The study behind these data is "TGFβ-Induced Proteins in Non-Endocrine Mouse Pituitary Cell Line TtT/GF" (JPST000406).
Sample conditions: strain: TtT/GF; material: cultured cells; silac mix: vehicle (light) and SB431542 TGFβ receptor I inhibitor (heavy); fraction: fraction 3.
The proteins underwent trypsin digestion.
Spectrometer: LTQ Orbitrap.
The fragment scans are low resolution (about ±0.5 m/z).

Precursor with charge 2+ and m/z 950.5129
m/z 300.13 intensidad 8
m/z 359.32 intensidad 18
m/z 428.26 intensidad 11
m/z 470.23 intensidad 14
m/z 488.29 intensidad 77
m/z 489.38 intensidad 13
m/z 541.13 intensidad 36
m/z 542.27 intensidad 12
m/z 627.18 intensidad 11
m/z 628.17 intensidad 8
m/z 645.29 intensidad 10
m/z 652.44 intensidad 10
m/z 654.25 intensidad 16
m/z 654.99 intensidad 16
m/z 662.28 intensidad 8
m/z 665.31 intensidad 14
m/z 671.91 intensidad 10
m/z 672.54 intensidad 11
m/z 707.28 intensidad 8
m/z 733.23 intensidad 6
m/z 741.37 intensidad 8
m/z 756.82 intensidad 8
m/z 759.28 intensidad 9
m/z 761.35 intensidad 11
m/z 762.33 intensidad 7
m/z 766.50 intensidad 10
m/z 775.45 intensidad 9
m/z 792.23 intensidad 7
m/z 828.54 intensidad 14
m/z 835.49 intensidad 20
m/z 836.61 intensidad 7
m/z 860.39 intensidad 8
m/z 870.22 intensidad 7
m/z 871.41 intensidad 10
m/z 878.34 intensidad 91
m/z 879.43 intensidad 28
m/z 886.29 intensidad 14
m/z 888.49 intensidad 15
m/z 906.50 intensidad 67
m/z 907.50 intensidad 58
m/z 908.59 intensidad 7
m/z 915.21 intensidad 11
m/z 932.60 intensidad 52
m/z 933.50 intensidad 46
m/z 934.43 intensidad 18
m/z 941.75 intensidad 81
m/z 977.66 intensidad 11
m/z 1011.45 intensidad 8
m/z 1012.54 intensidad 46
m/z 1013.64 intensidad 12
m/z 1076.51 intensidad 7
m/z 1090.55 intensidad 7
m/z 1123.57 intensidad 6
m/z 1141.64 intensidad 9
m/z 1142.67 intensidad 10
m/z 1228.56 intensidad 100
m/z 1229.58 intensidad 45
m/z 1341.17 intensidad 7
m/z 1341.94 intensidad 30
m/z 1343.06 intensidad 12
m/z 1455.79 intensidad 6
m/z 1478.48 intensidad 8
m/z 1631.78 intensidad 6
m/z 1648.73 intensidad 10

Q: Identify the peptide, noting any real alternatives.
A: EGMQLISEK(+6)PETEAVVK(+6) - 99%

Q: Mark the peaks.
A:
mz,ion
300.13,b3-H2O
428.26,b4-H2O
541.13,b5-H2O
652.44,y6
654.25,b6-H2O
662.28,y12-H2O²⁺
741.37,b7-H2O
759.28,b7
775.45,b14²⁺
792.23,y14²⁺
860.39,y8-H2O or a8
870.22,b8-H2O
871.41,b8-NH3
878.34,y8
879.43,y8 isotope
886.29,y16²⁺
888.49,b8
941.75,precursor-H2O²⁺
1012.54,y9
1013.64,y9 isotope
1123.57,y10-H2O
1141.64,y10
1228.56,y11
1229.58,y11 isotope
1341.94,y12
1343.06,y12 isotope
1478.48,b13
1631.78,b15-NH3
1648.73,b15